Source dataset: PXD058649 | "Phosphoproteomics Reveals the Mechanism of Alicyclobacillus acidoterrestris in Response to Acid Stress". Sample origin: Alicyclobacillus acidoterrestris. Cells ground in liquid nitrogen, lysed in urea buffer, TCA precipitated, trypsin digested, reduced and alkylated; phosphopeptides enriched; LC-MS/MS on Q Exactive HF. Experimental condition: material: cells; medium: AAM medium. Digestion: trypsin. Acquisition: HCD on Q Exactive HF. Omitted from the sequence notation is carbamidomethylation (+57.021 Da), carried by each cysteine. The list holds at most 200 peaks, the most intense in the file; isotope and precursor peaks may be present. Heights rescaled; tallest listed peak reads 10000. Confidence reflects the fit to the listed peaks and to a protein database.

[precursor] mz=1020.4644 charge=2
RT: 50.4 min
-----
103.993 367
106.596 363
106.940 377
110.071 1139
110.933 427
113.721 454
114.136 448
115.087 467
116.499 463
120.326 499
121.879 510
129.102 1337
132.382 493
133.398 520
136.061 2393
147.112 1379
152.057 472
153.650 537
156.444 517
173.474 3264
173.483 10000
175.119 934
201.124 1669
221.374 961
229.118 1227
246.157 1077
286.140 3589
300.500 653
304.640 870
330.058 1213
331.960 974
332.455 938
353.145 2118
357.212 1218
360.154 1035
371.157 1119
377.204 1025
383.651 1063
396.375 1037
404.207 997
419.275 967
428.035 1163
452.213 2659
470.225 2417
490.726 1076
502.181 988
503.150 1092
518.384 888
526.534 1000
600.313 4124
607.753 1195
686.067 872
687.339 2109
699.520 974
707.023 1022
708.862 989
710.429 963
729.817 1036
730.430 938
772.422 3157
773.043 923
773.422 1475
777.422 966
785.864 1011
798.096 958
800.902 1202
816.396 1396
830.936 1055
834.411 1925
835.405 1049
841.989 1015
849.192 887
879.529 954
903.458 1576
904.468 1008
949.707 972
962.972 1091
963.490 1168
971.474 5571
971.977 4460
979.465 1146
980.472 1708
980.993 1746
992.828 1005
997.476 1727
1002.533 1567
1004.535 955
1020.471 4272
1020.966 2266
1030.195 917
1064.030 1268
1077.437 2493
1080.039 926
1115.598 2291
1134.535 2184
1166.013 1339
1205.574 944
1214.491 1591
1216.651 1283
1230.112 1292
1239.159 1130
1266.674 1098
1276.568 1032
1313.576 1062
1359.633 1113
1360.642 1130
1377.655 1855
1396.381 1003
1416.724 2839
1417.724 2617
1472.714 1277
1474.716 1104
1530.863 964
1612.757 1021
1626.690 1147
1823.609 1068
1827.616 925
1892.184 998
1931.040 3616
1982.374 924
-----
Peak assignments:
y(1): 175.119
y(2): 246.157
y(5): 600.313
y(8): 1077.437
y(9): 1214.491
y(9)²⁺: 607.753
y(10): 1313.576
y(13)²⁺: 785.864
b(4): 371.157
b(5): 470.225
b(10): 963.490
y(7)-H3PO4: 816.396
y(8)-H3PO4: 979.465
y(12)-H3PO4: 1359.633
y(13)-H3PO4: 1472.714
b(4)-H2O: 353.145
b(5)-H2O: 452.213
prec-H3PO4²⁺: 971.474
prec²⁺: 1020.471
int SVLG: 357.212
imm(H): 110.071
prec-H3PO4²⁺ iso1: 971.977
prec²⁺ iso1: 1020.966
y(12)-H3PO4 iso1: 1360.642
Rank 1: [-17.0265]-QATSVLGSVHYFS[+79.9663]PEQAR
How sure: 60%
Lower-ranked matches: [-17.0265]-QATSVLGSVHY[+79.9663]FSPEQAR, probability 30%
The doubt is over which residue is modified.
Protein match: Serine/threonine-protein kinase PrkC (pknB, T0DQ25)
Residues: 167-184
Organism: Alicyclobacillus acidoterrestris